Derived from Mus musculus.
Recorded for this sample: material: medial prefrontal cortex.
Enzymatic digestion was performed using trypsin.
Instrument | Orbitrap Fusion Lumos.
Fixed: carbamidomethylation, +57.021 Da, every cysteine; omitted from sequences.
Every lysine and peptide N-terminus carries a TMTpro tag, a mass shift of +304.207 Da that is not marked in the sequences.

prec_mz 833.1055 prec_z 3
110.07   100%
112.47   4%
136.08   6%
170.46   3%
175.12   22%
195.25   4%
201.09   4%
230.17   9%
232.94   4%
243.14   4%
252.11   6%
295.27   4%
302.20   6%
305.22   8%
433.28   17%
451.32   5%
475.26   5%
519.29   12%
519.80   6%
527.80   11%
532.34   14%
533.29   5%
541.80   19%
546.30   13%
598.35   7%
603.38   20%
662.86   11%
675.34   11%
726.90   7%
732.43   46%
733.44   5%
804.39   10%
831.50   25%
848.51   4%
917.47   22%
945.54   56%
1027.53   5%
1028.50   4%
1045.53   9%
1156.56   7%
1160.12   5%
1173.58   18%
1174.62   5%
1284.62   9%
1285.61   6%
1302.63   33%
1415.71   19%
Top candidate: QVAEVNHLEQQLEEANSVR
Chance of being right: 0.99
Mods: only the fixed ones
Molecular formula: C99[13C]7H174N30[15N]2O37
Precursor error: +2.1 ppm
Share of listed intensity explained: 86%
Protein's organism: Mus musculus
Neutral mass: 2496.295 Da
Order taken from the database: N16-V18
Peak annotations:
110.07,immonium H
175.12,y1
201.09,internal-AE
243.14,internal-LE
252.11,internal-NH
305.22,intact tag
433.28,b1
475.26,y4
532.34,b2
533.29,b7-NH3^2+
541.80,b7^2+
546.30,y5
598.35,b8^2+
603.38,b3
662.86,b9^2+
675.34,y6
726.90,b10^2+
732.43,b4
804.39,y7
831.50,b5
917.47,y8
945.54,b6
1027.53,y9-H2O
1028.50,y9-NH3
1045.53,y9
1156.56,y10-NH3
1173.58,y10
1284.62,y11-H2O
1285.61,y11-NH3
1302.63,y11
1415.71,y12